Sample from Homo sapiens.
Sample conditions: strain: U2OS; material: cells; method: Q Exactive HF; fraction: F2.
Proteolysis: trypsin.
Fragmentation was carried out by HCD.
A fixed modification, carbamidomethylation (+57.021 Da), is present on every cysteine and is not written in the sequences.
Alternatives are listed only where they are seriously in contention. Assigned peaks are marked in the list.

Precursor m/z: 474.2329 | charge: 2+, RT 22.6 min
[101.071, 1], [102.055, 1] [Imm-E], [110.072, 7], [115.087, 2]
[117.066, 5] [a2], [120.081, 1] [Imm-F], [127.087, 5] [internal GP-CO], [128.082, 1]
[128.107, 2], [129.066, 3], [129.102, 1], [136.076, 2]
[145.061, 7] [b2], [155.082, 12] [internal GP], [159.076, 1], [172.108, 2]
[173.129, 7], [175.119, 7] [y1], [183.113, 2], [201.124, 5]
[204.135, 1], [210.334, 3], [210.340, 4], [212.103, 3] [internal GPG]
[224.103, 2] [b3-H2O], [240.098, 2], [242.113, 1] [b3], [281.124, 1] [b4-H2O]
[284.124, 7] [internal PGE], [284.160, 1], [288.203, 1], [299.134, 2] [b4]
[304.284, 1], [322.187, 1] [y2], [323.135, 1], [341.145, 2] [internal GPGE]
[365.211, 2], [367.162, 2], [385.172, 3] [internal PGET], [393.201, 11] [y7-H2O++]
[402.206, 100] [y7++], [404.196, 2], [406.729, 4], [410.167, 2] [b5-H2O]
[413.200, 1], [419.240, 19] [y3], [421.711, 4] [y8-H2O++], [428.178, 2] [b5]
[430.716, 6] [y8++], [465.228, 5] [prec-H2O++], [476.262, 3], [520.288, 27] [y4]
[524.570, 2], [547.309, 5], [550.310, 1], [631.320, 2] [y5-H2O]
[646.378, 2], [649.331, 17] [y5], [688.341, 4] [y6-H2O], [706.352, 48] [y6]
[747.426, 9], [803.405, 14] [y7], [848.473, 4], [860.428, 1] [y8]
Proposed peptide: SGPGETPFR (99%)
Formula: C41H62N12O14; Theoretical neutral mass: 946.4508 Da; Intensity explained: 79%; Cleavages seen: 8 of 8; From protein: Zinc finger protein 544 (ZNF544, Q6NX49); Protein positions: 319-327; Taxon: Homo sapiens; Measured neutral mass: 946.451 Da